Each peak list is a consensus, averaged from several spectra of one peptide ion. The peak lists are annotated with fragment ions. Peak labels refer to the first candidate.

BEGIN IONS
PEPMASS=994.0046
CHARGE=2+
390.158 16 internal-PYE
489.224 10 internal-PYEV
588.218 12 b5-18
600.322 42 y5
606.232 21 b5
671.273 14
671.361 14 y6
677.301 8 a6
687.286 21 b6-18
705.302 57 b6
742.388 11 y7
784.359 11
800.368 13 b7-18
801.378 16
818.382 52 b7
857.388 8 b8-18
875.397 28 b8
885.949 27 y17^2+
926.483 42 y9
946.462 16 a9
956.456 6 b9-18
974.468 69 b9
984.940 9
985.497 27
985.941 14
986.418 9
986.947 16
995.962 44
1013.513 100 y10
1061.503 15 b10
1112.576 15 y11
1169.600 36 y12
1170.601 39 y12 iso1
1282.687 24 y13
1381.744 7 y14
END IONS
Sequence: ESPYEVLGVSPSAAPNEIK
Reliability: 0.99
PTMs: none; Bonds covered: 10 of 18; Stretches of unproven order: E1-S2, P3-E5, P11-S12, P15-K19

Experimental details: The sample was prepared from Zea mays. MS2 fragmentation method: CID.